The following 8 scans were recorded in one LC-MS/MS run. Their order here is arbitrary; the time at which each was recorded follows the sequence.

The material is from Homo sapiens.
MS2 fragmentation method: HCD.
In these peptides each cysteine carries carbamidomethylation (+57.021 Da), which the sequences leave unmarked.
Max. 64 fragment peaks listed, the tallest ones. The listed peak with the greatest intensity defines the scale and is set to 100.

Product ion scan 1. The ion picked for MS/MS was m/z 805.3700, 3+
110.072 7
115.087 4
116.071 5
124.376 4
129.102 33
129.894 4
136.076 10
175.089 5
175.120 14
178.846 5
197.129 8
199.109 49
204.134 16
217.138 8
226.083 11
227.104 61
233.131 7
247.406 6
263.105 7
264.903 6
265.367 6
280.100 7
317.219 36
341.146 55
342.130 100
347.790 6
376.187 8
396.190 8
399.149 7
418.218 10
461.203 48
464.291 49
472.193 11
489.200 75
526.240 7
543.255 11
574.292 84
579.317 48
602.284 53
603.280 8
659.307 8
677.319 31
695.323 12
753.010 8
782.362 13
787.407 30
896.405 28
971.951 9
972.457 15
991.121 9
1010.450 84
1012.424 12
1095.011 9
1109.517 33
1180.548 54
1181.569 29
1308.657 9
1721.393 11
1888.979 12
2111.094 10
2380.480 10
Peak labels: 175.12 y1, 418.22 y3, 695.32 y5, 782.36 y6, 896.41 y7, 1010.45 y8, 1109.52 y9, 1180.55 y10, 1308.66 y11, 971.95 y16++, 227.10 b2, 341.15 b3, 472.19 b4, 199.11 a2, 136.08 Imm-Y, 972.46 y16++ iso1
Candidate sequences:
#1 PENMVENEYKAVNNSNYGWR - very strong, 99%
tR = 43.5 min

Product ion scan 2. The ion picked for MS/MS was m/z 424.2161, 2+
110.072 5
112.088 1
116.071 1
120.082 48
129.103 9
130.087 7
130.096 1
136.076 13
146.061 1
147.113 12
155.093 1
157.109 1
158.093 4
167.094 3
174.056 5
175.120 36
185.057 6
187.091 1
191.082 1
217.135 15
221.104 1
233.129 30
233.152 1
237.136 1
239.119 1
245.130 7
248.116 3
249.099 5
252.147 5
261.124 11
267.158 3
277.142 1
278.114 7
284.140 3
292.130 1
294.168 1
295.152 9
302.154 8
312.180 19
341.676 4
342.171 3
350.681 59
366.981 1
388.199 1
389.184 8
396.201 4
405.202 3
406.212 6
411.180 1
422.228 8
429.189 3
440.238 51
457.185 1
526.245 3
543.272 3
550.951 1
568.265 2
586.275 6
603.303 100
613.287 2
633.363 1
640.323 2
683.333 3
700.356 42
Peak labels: 175.12 y1, 312.18 y2, 440.24 y3, 603.30 y4, 302.15 y4++, 700.36 y5, 350.68 y5++, 245.13 b2, 157.11 y1-H2O, 158.09 y1-NH3, 294.17 y2-H2O, 295.15 y2-NH3, 422.23 y3-H2O, 586.28 y4-NH3, 683.33 y5-NH3, 342.17 y5-NH3++, 217.14 a2, 233.13 PY-CO internal, 261.12 PY internal, 292.13 YQ internal, 389.18 PYQ internal, 429.19 YQH internal, 526.25 PYQH internal, 110.07 Imm-H, 112.09 Imm-R-NH3, 120.08 Imm-F, 136.08 Imm-Y
Candidate sequences:
#1 FPYQHR - very strong, 99%
tR = 24.8 min

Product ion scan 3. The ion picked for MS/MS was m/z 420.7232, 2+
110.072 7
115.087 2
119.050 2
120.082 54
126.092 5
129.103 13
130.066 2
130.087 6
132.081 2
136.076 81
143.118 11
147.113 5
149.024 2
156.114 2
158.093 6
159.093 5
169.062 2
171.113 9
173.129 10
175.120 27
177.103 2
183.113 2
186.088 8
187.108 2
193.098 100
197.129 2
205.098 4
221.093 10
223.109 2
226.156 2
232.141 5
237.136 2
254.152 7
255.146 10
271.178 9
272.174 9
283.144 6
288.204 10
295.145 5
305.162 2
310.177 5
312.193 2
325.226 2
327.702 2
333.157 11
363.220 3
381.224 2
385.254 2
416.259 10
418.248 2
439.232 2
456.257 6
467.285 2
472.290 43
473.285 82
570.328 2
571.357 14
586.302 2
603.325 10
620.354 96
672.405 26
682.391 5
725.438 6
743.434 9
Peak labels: 175.12 y1, 288.20 y2, 416.26 y3, 473.29 y4, 620.35 y5, 221.09 b2, 158.09 y1-NH3, 271.18 y2-NH3, 456.26 y4-NH3, 603.33 y5-NH3, 193.10 a2, 177.10 FG-CO internal, 186.09 GQ internal, 205.10 FG internal, 333.16 FGQ internal, 120.08 Imm-F, 136.08 Imm-Y
Candidate sequences:
#1 GYFGQIR - very strong, 98%
tR = 35.3 min

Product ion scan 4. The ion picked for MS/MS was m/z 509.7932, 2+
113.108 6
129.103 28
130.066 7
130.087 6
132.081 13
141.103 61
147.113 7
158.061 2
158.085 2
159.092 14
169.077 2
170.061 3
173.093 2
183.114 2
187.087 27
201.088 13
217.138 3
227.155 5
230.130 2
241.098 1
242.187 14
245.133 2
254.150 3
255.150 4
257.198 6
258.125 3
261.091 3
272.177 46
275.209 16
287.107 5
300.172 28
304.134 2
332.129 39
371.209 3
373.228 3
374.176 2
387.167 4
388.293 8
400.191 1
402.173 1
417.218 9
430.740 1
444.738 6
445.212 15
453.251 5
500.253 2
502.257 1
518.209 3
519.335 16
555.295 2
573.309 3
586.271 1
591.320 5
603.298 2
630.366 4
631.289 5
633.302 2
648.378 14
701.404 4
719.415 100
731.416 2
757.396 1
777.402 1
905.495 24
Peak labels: 147.11 y1, 275.21 y2, 388.29 y3, 519.34 y4, 648.38 y5, 719.42 y6, 905.50 y7, 453.25 y7++, 300.17 b2, 371.21 b3, 500.25 b4, 631.29 b5, 129.10 y1-H2O, 130.09 y1-NH3, 257.20 y2-H2O, 630.37 y5-H2O, 701.40 y6-H2O, 444.74 y7-NH3++, 272.18 a2, 603.30 a5, 173.09 AE-CO internal, 201.09 AE internal, 217.14 ML-CO internal, 230.13 WA-CO internal, 242.19 LK internal, 245.13 ML internal, 258.13 WA internal, 261.09 EM internal, 332.13 AEM internal, 373.23 MLK internal, 374.18 EML internal, 387.17 WAE internal, 445.21 AEML internal, 518.21 WAEM internal, 159.09 Imm-W
Candidate sequences:
#1 LWAEMLKK - very strong, 99%
tR = 54.7 min

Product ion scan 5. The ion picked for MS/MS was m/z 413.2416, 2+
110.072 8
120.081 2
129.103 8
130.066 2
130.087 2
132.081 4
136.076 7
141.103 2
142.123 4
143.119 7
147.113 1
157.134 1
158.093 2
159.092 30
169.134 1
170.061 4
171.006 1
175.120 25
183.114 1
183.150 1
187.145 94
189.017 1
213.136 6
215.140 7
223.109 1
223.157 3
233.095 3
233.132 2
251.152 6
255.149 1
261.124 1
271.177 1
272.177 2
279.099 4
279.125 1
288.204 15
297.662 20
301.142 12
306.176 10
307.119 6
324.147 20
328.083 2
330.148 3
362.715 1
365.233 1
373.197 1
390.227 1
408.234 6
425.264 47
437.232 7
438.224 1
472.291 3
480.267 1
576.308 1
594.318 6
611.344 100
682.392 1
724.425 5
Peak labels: 175.12 y1, 288.20 y2, 425.26 y3, 611.34 y4, 306.18 y4++, 724.43 y5, 362.72 y5++, 215.14 b2, 158.09 y1-NH3, 271.18 y2-NH3, 408.23 y3-NH3, 594.32 y4-NH3, 297.66 y4-NH3++, 187.15 a2, 223.16 HL-CO internal, 251.15 HL internal, 324.15 WH internal, 437.23 LWH internal, 110.07 Imm-H, 159.09 Imm-W
Candidate sequences:
#1 TLWHLR - very strong, 98%
tR = 36.7 min

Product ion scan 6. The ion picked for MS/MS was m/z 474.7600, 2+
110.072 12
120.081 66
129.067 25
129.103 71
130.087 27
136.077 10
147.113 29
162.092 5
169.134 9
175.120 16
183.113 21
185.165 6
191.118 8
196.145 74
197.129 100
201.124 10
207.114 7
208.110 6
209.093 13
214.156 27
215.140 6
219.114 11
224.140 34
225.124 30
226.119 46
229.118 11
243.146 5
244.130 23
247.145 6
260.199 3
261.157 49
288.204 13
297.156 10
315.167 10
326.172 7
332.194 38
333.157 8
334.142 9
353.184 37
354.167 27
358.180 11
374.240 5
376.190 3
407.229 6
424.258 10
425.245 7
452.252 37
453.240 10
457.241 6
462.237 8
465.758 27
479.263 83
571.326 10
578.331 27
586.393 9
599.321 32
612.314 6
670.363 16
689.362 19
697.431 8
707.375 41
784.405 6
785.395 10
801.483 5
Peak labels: 147.11 y1, 261.16 y2, 332.19 y3, 479.26 y4, 578.33 y5, 707.38 y6, 129.10 y1-H2O, 130.09 y1-NH3, 243.15 y2-H2O, 244.13 y2-NH3, 315.17 y3-NH3, 462.24 y4-NH3, 689.36 y6-H2O, 224.14 b2-H2O, 225.12 b2-NH3, 353.18 b3-H2O, 354.17 b3-NH3, 452.25 b4-H2O, 453.24 b4-NH3, 599.32 b5-H2O, 670.36 b6-H2O, 784.41 b7-H2O, 214.16 a2, 465.76 precursor-H2O++, 191.12 FA-CO internal, 201.12 EV-CO internal, 219.11 FA internal, 229.12 EV internal, 247.15 VF internal, 333.16 FAN internal, 358.18 EVF-H2O internal, 376.19 EVF internal, 120.08 Imm-F
Candidate sequences:
#1 QIEVFANK - strong, 90%
tR = 38.3 min

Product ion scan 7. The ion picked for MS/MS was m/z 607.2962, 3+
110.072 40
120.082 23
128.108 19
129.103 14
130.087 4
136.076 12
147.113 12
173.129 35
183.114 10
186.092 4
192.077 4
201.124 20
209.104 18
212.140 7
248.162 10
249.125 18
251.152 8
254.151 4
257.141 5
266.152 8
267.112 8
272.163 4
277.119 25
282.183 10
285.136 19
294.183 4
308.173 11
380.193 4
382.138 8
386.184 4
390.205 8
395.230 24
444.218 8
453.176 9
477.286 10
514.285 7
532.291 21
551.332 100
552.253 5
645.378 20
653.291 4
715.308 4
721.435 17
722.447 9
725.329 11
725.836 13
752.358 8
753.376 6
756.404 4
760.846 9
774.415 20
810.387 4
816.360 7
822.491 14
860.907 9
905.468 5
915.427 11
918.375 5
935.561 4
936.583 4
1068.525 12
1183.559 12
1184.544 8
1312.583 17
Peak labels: 147.11 y1, 248.16 y2, 395.23 y3, 532.29 y4, 645.38 y5, 774.42 y6, 905.47 y7, 1068.53 y8, 1183.56 y9, 1312.58 y10, 725.33 y11++, 760.85 y12++, 810.39 y13++, 860.91 y14++, 201.12 b2, 752.36 b7, 915.43 b8, 129.10 y1-H2O, 130.09 y1-NH3, 514.29 y4-H2O, 756.40 y6-H2O, 183.11 b2-H2O, 282.18 b3-H2O, 173.13 a2, 209.10 AH internal, 249.13 FT internal, 251.15 LH internal, 254.15 TVA-H2O internal, 257.14 HF-CO internal, 267.11 HE internal, 272.16 TVA internal, 285.14 HF internal, 308.17 VAH internal, 380.19 ELH internal, 382.14 HED internal, 386.18 HFT internal, 453.18 AHED internal, 110.07 Imm-H, 120.08 Imm-F, 136.08 Imm-Y, 725.84 y11++ iso1
Candidate sequences:
#1 VTVAHEDYMELHFTK - very strong, 99%
tR = 46.2 min

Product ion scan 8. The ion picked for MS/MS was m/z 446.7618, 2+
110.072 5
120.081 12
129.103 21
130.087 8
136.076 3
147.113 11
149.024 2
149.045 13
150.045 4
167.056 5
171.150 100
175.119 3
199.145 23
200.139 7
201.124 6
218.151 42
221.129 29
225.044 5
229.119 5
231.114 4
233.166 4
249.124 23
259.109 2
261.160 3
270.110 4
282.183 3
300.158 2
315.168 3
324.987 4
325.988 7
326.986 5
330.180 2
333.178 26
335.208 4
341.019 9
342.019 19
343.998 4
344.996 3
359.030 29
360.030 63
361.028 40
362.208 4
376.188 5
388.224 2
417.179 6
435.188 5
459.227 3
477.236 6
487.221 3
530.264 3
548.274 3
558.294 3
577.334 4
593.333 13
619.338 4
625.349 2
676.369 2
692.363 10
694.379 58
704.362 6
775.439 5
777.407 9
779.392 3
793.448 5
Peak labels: 147.11 y1, 218.15 y2, 333.18 y3, 593.33 y5, 694.38 y6, 793.45 y7, 199.15 b2, 129.10 y1-H2O, 130.09 y1-NH3, 200.14 y2-H2O, 201.12 y2-NH3, 315.17 y3-H2O, 676.37 y6-H2O, 775.44 y7-H2O, 388.22 y7-H2O++, 282.18 b3-H2O, 171.15 a2, 221.13 TF-CO internal, 229.12 ID internal, 231.11 TF-H2O internal, 233.17 FI-CO internal, 249.12 TF internal, 261.16 FI internal, 300.16 IDA internal, 362.21 TFI internal, 376.19 FID internal, 477.24 TFID internal, 120.08 Imm-F
Candidate sequences:
#1 VVTFIDAK - very strong, 99%
tR = 36.9 min